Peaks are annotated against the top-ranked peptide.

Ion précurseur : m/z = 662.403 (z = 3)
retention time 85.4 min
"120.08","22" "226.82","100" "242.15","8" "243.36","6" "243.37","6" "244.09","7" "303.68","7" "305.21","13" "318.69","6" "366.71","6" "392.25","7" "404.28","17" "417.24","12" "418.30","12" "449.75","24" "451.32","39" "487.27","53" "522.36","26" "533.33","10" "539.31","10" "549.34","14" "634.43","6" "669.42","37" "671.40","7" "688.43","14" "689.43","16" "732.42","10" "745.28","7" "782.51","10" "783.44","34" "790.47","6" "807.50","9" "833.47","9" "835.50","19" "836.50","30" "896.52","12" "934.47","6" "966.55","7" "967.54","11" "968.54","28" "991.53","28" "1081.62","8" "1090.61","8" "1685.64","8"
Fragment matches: 451.32 is y1, 522.36 is y2, 669.42 is y3, 782.51 is y4, 418.30 is b1, 533.33 is b2, 732.42 is b4, 833.47 is b5, 991.53 is b7, 1090.61 is b8, 120.08 is immonium F, 305.21 is cleaved tag
Potential peptides:
  (tmtpro)-LDQATTGVLIFAK(tmtpro)	0.99
PTMs: a TMTpro tag on the N-terminus and a TMTpro tag on K13
Elemental formula: C79[13C]14H155N17[15N]4O25
Taxon: Bdellovibrio bacteriovorus
Order not fixed by the main ion series: Q3-A4, T6-G7

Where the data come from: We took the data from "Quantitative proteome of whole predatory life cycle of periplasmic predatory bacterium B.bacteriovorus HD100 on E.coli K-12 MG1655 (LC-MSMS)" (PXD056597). This one is from Bdellovibrio bacteriovorus HD100. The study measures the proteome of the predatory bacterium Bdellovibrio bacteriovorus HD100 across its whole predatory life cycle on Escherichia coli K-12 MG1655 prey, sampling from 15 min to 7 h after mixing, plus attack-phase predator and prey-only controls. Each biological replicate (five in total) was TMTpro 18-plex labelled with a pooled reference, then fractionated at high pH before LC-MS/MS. Conditions of this sample: strain: HD100 and K-12 MG1655; material: cell pellet; genotype: wild type; medium: Ca/HEPES buffer. The protease here was trypsin. Acquired on Orbitrap Fusion Lumos.